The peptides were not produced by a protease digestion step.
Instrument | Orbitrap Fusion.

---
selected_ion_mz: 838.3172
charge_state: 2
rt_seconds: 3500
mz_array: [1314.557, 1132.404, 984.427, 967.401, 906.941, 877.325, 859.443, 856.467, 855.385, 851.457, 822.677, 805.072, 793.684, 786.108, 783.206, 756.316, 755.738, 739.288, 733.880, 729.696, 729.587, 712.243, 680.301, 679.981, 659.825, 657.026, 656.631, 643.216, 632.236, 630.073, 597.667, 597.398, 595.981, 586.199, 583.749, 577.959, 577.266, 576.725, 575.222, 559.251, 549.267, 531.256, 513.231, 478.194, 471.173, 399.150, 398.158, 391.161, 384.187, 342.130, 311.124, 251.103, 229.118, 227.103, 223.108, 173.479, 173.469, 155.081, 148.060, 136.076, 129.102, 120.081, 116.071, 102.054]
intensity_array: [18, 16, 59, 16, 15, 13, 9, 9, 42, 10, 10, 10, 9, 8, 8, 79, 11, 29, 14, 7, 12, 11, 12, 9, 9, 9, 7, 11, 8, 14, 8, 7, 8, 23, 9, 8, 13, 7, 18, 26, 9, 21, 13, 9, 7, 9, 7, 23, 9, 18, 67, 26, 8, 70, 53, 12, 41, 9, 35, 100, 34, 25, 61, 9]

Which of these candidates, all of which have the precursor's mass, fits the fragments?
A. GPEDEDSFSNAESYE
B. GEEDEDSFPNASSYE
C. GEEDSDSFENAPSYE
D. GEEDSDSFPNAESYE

GPEDEDSFSNAESYE, candidate A. Matching b and y ions: 7 for A, 3 for B, 4 for C and 3 for D.

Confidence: confident, 99%
Identified fragments:
mz,ion
102.054,Imm-E
120.081,Imm-F
136.076,Imm-Y
148.060,y1
155.081,b2
311.124,y2
342.130,internal PED
398.158,y3
399.150,b4
471.173,internal PEDE
586.199,internal PEDED
643.216,b6
712.243,b7-H2O
877.325,b8
1132.404,b11-NH3